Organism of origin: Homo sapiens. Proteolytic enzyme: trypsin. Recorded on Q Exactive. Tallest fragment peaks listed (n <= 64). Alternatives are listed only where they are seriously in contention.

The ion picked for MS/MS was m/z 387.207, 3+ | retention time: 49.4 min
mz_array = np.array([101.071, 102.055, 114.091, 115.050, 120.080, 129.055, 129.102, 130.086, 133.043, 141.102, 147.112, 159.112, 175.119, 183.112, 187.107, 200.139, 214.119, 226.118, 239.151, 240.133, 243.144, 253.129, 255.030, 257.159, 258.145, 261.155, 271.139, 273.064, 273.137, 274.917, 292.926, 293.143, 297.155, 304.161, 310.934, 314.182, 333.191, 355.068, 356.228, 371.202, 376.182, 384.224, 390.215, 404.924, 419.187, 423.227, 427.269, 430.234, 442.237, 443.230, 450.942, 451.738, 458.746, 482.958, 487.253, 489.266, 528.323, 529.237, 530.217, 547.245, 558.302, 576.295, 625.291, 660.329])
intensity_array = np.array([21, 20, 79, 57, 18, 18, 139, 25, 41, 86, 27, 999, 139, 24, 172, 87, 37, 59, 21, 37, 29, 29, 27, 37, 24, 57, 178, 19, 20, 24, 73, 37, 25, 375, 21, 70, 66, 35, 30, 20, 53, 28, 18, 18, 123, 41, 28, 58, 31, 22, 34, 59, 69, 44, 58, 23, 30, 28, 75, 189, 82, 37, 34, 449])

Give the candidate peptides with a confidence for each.
SVAK(+114.04)LQDER (0.99)

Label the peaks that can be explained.
a2+	159.112
y5+	660.329
y2+	304.161
y4+	547.245
b2+	187.107
y1+	175.119
y3+	419.187
y4-NH3+	530.217
internal-AK(+114.04)	314.182
y6++	451.738
y7++	487.253
b3-H2O+	240.133
internal-K(+114.04)L	356.228
y4-H2O+	529.237
b3+	258.145
Imm-Q	101.071
Imm-E	102.055

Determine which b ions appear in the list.
b2 and b3.

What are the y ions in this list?
y1, y2, y3, y4, y5, y6 and y7.